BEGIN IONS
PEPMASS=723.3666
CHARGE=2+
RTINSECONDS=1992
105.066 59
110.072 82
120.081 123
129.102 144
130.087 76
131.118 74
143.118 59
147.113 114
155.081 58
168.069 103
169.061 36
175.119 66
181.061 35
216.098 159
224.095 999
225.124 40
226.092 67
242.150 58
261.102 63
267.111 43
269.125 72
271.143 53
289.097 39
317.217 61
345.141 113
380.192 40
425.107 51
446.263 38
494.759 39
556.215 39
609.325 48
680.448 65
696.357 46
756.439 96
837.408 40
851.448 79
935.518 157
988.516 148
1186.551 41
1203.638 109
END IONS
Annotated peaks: {"imm(H)": 110.072, "y1-H2O": 129.102, "y1-NH3": 130.087, "y1": 147.113, "b2": 216.098, "y3": 317.217, "b3": 345.141, "int(ELH)": 380.192, "y4": 446.263, "y8++": 494.759, "y5": 609.325, "b7": 837.408, "y7": 851.448, "y8": 988.516, "b10": 1186.551}
Best hit: SQELHELYEGLK - 99%
Modifications: none; Elemental formula: C64H100N16O22; Share of listed intensity explained: 32%; Backbone bonds with an ion: 9 of 11; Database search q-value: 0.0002; Protein: Pyridoxal kinase (Pdxk, Q8K183); Position in protein: 59-70; Taxon: Mus musculus; Measured neutral mass: 1444.719 Da

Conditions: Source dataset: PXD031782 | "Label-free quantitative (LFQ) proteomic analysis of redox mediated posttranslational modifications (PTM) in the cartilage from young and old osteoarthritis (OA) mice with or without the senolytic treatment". Derived from Mus musculus. Protease for the digest: trypsin. Data acquired on Q Exactive HF.